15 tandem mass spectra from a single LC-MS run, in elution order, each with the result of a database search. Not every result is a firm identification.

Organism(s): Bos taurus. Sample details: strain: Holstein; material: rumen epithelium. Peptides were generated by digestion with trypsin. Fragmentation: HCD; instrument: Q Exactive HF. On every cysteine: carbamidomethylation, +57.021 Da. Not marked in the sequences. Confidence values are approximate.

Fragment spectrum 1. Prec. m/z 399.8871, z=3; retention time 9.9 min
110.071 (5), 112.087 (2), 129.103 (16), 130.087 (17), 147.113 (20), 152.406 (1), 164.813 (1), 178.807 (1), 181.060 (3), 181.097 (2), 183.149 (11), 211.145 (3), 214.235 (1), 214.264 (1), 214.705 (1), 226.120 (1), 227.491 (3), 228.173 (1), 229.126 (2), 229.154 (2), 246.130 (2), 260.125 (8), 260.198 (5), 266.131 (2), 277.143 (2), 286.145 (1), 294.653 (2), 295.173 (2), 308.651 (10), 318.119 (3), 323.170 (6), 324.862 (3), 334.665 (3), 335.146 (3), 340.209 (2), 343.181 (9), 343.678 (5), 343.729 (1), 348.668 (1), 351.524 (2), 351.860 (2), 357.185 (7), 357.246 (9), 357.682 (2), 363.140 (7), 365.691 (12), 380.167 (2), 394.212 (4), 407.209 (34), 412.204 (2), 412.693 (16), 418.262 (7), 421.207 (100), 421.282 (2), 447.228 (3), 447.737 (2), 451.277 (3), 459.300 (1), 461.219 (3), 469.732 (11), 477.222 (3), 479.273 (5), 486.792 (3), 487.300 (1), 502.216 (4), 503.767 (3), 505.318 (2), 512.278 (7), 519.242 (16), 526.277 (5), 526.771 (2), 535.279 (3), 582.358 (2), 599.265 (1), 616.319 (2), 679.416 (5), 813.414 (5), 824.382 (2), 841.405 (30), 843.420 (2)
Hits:
1. (pyro)-QNHRPPQPLK (confidence 99%)
Modified residues: cyclisation to pyroglutamate on the N-terminus | Chemical formula: C53H84N18O14
Annotation: {"immonium H": 110.071, "immonium R-NH3": 112.087, "y1-H2O": 129.103, "y1-NH3": 130.087, "y1": 147.113, "int. PL-CO": 183.149, "int. PL": 211.145, "int. PQ": 226.120, "b4^2": 260.125, "y2": 260.198, "b5^2": 308.651, "int. PPQ": 323.170, "y8^3": 324.862, "a3": 335.146, "y6^2": 340.209, "b6-NH3^2": 348.668, "y3": 357.246, "b3": 363.140, "prec-NH3^3": 394.212, "b7-H2O^2": 412.204, "b7-NH3^2": 412.693, "y7^2": 418.262, "b7^2": 421.207, "b8-NH3^2": 461.219, "b8^2": 469.732, "int. RPPQ": 479.273, "y8^2": 486.792, "b4-NH3": 502.216, "b4": 519.242, "b9^2": 526.277, "y5": 582.358, "b5-NH3": 599.265, "y6": 679.416, "a7": 813.414, "b7-NH3": 824.382, "b7": 841.405}

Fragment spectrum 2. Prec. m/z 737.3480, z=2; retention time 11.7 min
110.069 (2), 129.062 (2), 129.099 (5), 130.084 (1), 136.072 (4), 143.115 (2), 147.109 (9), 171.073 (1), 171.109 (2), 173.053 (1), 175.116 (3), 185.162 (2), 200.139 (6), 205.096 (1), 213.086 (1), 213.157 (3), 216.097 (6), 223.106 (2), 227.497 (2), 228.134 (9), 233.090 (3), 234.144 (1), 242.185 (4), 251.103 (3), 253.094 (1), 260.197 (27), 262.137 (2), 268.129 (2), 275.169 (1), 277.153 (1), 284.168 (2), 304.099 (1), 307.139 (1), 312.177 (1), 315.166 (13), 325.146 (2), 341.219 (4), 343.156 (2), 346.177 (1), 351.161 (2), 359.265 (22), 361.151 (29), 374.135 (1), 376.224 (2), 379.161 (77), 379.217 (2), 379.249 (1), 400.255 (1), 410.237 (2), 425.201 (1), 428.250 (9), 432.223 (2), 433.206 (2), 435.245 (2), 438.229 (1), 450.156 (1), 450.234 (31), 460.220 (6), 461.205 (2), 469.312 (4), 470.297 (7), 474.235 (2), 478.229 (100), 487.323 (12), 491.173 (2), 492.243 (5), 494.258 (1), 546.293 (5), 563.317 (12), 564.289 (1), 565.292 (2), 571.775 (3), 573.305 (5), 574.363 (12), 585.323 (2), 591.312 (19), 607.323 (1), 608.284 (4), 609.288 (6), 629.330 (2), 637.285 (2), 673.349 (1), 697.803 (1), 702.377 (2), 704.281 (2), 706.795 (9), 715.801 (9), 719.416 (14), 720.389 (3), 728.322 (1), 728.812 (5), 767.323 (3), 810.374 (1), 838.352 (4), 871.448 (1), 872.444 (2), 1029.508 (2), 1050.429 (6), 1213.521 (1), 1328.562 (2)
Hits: none found

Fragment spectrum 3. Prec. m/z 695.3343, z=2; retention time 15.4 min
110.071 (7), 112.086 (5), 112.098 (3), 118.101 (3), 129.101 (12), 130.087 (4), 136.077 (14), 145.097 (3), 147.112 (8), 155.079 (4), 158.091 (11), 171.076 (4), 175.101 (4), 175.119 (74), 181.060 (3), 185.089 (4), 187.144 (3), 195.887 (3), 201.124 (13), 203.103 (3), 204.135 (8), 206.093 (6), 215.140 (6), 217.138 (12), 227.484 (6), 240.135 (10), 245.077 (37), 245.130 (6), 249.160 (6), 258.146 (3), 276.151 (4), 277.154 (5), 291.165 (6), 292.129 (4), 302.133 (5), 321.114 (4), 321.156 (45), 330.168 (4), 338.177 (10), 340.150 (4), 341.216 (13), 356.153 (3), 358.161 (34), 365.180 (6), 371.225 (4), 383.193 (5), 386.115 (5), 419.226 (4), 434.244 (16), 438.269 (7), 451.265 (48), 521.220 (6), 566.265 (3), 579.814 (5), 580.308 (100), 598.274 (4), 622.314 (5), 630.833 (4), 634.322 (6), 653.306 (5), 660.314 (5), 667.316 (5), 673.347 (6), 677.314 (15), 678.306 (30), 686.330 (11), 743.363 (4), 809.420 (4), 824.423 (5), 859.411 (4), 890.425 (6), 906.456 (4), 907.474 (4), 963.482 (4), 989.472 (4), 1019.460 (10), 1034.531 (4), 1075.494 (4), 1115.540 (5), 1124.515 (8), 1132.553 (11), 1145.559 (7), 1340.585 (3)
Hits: none found

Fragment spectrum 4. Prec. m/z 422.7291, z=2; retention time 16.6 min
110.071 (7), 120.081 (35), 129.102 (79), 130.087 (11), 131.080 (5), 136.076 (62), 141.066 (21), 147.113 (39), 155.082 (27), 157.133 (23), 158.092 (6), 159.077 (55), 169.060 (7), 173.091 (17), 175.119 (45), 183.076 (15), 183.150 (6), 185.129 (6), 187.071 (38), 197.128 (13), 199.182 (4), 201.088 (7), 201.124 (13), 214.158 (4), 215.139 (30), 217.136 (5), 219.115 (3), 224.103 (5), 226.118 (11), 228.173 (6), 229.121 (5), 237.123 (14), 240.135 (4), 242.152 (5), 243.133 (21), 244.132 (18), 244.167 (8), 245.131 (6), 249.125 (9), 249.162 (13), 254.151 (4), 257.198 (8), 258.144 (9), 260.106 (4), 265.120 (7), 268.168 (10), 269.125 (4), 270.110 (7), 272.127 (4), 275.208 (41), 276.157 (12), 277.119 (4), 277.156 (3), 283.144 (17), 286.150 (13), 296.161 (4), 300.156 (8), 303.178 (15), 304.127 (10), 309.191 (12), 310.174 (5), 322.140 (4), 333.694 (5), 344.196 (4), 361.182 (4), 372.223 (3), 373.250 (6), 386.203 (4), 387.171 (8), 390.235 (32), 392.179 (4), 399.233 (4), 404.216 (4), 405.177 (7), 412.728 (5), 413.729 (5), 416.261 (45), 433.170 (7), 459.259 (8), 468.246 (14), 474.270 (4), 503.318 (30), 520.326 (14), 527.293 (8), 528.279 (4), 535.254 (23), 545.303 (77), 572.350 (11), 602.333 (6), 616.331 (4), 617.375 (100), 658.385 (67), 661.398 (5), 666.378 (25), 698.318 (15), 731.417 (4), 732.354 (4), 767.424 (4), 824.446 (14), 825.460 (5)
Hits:
1. GELEIQR (confidence 85%)
Modified residues: none | Chemical formula: C35H61N11O13
Annotation: {"y1-NH3": 158.092, "a2": 159.077, "b2-H2O": 169.060, "y1": 175.119, "b2": 187.071, "y2-NH3": 286.150, "b3": 300.156, "y2": 303.178, "y3-NH3": 399.233, "y3": 416.261, "y4-H2O": 527.293, "y4-NH3": 528.279, "y4": 545.303, "y5": 658.385}

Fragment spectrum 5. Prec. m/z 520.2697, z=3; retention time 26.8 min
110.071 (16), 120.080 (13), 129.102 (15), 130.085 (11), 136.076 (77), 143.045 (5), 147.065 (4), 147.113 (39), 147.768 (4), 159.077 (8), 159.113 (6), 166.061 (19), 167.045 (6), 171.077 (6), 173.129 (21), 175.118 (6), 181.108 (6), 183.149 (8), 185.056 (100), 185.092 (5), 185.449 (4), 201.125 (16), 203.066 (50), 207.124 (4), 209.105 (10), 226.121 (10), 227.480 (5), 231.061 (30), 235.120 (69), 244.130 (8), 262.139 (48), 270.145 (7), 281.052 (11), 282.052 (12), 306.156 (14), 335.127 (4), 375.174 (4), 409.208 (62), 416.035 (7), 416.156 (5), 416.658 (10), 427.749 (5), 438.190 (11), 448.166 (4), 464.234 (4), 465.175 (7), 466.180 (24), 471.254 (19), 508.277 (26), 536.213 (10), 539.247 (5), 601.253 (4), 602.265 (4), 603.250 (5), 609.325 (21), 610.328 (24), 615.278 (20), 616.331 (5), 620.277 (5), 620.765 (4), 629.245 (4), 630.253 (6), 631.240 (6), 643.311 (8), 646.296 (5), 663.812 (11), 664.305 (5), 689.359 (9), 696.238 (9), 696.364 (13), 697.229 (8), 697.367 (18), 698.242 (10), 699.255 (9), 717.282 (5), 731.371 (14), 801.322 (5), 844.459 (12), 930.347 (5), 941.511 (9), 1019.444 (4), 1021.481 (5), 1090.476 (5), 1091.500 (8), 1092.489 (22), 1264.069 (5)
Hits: unknown
Several fragments fit a peptide of similar m/z: DDPHACYSTVFDK [z=3] - y1 147.113, b2 231.061, y2 262.139, y3 409.208, b4 465.175, y4 508.277, b5 536.213, y5 609.325, b6 696.238, y8 1019.444

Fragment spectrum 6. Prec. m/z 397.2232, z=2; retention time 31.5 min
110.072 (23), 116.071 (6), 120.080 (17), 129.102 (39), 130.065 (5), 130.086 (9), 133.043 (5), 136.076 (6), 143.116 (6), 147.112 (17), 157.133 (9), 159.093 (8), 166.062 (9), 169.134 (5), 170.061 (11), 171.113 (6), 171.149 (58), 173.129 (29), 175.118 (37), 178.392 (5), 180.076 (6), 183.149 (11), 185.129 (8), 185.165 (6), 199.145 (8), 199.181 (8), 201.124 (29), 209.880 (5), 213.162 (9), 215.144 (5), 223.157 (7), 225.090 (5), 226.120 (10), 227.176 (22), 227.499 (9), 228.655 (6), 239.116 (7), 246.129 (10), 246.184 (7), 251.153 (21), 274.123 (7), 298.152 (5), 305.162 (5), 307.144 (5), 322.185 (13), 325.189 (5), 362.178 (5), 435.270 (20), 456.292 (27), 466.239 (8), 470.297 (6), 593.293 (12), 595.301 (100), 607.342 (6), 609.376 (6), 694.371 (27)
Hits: unidentified

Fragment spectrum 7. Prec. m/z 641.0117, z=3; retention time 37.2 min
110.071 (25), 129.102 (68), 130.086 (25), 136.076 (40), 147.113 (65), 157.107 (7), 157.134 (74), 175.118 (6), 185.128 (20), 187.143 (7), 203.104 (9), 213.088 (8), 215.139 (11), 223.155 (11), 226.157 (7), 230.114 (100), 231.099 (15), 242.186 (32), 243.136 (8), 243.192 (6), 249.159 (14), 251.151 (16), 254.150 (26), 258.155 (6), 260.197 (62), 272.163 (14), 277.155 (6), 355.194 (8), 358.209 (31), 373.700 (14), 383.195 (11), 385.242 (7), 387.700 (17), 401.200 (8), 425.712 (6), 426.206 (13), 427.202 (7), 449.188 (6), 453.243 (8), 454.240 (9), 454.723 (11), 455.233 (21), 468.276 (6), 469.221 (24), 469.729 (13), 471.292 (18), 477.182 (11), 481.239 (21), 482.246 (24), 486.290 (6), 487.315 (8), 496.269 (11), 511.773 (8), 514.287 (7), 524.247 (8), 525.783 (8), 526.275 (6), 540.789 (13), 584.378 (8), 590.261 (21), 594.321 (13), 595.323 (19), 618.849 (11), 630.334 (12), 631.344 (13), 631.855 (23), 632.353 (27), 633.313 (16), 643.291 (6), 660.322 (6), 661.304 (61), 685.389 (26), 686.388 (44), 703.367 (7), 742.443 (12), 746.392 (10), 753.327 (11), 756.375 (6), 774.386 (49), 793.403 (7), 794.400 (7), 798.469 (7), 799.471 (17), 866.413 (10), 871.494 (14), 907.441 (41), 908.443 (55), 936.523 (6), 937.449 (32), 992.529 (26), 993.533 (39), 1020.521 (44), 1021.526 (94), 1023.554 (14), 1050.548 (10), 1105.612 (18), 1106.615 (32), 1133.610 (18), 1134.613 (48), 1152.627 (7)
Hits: unknown
Several fragments fit a peptide of similar m/z: RTPFGAYGGLLK [z=2] - y1 147.113, b2 258.155, y2 260.197, b6 630.334, b7 793.403, b9 907.441, b10 1020.521, b11 1133.610

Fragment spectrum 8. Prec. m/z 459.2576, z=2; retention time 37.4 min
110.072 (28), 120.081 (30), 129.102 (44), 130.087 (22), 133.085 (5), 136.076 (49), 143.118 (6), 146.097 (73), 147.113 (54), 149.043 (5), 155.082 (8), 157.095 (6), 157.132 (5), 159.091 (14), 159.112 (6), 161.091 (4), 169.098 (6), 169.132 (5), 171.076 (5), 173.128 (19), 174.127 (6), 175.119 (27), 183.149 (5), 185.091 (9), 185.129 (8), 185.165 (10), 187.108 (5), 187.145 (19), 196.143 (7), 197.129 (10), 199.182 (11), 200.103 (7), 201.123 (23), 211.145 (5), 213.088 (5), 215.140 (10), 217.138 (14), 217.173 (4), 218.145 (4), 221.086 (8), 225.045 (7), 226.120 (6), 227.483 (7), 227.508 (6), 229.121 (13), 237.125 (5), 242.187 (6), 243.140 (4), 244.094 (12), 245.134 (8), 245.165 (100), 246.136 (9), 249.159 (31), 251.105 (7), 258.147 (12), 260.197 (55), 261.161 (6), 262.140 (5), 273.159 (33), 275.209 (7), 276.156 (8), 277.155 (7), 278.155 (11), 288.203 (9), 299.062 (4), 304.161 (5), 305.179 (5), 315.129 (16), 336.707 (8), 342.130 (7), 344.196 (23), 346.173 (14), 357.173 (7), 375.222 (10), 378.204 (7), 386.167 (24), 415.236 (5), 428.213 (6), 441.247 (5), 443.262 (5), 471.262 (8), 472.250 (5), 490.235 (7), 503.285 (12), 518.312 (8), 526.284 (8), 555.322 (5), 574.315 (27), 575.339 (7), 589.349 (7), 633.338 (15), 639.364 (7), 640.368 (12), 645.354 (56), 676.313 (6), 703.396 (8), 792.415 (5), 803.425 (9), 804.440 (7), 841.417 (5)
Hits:
1. KQSAIQDK (confidence 25%)
Annotation: {"y1-H2O": 129.102, "y1-NH3": 130.087, "y1": 147.113, "y4-H2O^2": 243.140, "y2": 262.140, "b3": 344.196, "b4": 415.236, "y4": 503.285, "y5": 574.315}

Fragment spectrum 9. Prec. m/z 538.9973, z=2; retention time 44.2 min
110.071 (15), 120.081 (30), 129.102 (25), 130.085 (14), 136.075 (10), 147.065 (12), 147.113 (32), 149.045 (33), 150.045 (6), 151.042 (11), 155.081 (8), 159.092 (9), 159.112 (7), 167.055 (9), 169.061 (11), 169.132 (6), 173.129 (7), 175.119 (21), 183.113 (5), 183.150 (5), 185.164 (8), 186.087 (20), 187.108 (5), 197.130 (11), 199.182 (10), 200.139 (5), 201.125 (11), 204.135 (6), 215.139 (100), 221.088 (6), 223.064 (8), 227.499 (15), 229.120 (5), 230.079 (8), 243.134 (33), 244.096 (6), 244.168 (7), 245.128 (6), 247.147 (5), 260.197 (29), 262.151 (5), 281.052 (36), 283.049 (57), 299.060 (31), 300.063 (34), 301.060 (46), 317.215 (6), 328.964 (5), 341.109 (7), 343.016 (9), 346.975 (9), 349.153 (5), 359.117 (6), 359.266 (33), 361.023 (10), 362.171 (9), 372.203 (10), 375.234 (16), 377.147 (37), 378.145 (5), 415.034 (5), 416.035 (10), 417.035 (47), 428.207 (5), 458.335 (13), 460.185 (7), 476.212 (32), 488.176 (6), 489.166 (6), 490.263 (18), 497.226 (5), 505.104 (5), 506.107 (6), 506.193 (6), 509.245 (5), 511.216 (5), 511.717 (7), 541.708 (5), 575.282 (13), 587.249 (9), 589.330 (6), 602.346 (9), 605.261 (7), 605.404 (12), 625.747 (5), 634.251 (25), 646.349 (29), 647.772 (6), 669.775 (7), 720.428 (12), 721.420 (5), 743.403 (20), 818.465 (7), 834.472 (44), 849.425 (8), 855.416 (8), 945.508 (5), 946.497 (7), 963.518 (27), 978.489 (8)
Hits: no peptide assigned

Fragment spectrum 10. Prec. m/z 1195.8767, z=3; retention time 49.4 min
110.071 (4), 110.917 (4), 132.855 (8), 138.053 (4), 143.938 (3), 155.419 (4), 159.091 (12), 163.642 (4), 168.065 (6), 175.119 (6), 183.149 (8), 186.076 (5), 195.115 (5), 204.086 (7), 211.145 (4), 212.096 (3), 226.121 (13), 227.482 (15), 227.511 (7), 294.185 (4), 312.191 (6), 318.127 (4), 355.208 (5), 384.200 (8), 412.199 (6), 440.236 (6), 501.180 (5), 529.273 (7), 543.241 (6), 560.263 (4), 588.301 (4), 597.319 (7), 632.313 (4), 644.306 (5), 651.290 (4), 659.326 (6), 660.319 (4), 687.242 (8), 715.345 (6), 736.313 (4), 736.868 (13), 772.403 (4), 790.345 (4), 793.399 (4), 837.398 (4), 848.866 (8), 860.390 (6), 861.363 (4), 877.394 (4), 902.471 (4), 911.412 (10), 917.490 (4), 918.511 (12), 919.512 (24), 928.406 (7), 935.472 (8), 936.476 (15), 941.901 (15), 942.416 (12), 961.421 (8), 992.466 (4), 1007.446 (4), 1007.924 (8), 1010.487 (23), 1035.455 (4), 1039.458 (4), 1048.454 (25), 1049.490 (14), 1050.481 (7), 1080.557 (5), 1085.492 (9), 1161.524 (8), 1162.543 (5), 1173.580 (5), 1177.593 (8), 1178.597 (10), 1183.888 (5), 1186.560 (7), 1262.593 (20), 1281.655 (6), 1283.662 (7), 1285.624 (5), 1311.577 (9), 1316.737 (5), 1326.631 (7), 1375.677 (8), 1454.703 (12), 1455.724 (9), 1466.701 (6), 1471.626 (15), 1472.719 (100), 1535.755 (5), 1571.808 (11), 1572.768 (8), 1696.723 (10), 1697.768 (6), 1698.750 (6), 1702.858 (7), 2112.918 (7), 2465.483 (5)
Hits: unknown

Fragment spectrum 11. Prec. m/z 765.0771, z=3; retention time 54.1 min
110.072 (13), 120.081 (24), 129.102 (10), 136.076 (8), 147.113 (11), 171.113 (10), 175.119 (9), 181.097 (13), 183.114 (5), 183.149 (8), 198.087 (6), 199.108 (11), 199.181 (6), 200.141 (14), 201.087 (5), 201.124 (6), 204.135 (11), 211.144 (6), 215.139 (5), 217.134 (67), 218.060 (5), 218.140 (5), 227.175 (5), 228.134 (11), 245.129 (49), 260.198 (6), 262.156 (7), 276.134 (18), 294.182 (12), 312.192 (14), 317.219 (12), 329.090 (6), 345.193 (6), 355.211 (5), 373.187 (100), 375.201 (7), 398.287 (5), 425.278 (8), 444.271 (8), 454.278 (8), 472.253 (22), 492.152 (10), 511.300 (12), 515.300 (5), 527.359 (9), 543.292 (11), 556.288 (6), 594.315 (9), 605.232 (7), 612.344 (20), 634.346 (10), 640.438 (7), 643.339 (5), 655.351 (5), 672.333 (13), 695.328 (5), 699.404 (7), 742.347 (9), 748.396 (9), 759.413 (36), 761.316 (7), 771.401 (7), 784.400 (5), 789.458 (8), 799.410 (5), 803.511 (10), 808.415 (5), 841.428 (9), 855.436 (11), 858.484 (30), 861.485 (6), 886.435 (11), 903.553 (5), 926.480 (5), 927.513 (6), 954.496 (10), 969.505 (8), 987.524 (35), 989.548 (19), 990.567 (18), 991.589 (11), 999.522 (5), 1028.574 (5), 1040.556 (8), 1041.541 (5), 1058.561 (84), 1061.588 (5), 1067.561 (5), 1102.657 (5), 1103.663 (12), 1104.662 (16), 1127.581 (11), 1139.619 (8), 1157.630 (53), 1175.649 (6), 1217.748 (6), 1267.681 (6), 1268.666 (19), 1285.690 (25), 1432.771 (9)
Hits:
1. LGRPVPSCSIVGAISSYFVQR (confidence 65%)
Annotation: {"immonium F": 120.081, "immonium Y": 136.076, "b2": 171.113, "y1": 175.119, "b12^2": 612.344, "prec-NH3^3": 759.413, "y6": 799.410, "y7": 886.435, "y17-H2O^2": 926.480, "b9": 954.496, "b19-NH3^2": 987.524, "y8": 999.522, "b10": 1067.561, "y10": 1127.581}

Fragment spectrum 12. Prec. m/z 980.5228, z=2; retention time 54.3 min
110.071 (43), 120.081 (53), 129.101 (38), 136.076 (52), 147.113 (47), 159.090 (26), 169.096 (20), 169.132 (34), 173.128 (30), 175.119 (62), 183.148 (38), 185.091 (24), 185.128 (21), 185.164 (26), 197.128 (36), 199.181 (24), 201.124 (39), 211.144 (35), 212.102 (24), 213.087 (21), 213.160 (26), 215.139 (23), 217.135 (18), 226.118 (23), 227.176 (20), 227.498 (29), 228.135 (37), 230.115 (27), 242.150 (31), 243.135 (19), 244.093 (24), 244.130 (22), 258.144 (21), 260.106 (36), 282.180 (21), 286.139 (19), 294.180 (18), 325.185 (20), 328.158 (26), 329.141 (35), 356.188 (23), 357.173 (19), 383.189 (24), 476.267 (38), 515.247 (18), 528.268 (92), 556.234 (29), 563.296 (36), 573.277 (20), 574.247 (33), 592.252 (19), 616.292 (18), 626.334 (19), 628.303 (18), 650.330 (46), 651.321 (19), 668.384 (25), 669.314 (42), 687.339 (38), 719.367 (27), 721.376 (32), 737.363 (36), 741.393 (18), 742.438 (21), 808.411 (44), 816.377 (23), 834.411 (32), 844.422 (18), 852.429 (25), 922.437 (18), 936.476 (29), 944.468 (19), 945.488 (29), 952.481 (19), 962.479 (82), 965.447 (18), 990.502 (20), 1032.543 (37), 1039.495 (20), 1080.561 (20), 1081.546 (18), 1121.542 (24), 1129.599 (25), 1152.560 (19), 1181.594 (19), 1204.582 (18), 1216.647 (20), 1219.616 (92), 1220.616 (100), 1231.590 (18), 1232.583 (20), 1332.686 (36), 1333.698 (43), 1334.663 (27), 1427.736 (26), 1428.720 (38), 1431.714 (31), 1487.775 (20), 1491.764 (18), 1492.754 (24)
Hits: no reliable match

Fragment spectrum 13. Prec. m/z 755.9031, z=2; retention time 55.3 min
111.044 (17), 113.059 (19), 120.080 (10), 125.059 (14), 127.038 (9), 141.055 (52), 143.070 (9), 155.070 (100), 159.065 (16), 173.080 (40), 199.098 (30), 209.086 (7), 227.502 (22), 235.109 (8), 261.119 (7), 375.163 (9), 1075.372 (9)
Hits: not identified

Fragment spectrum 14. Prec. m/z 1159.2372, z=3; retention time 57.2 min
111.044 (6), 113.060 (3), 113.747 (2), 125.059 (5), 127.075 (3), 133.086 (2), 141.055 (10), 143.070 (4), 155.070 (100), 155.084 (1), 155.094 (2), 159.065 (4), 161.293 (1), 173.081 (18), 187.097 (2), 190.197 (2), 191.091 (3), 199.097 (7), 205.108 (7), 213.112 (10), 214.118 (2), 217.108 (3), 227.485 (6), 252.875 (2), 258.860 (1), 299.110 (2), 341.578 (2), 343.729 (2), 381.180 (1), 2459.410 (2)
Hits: unknown

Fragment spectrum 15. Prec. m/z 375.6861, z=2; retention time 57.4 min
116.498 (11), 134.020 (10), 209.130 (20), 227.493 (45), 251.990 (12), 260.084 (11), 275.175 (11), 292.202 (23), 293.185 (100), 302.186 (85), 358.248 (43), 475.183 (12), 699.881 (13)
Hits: unidentified